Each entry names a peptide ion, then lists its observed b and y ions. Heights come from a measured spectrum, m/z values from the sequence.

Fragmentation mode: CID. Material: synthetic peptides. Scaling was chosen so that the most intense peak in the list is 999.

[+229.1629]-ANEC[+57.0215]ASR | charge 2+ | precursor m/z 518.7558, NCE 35
175.119 310 y1+
247.113 10 y4++
262.151 60 y2+
301.207 240 b1+
333.188 60 y3+
368.656 10 y6++
415.250 410 b2+
493.219 999 y4+
544.293 829 b3+
622.261 140 y5+
704.323 559 b4+
736.304 450 y6+
775.361 939 b5+
862.393 849 b6+

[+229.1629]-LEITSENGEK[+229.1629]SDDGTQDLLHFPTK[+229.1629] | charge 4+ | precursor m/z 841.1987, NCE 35
343.254 20 b1+
376.276 100 y1+
429.755 80 y5++
443.257 10 y9+++
472.297 30 b2+
477.323 40 y2+
542.839 50 y7++
574.376 969 y3+
585.381 30 b3+
686.429 30 b4+
720.728 30 y15+++
721.445 390 y4+
743.417 90 y11++
773.461 20 b5+
780.438 110 b10++
782.750 10 y17+++
800.930 30 y12++
820.764 40 y18+++
823.954 30 b11++
858.503 110 y5+
881.467 999 b12++
901.960 10 y14++
902.503 40 b6+
926.471 20 y21+++
930.140 949 b21+++
938.981 300 b13++
962.490 10 b22+++
964.166 30 y22+++
967.491 20 b14++
971.588 20 y6+
996.173 30 b23+++
1007.180 40 y23+++
1016.546 40 b7+
1018.015 60 b15++
1073.568 20 b8+
1082.045 40 b16++
1139.558 370 b17++
1173.621 10 y17++
1196.100 280 b18++
1202.610 20 b9+
1230.642 10 y18++
1252.642 609 b19++
1321.172 10 b20++

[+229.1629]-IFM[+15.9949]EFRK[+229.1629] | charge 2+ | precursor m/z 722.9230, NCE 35
343.254 555 b1+
376.276 999 y1+
490.323 111 b2+
532.377 86 y2+
535.289 222 b6++
551.799 123 y6++
637.358 222 b3+
679.445 666 y3+
766.401 247 b4+
808.488 62 y4+
913.469 86 b5+
955.523 74 y5+
1069.570 506 b6+
1102.592 493 y6+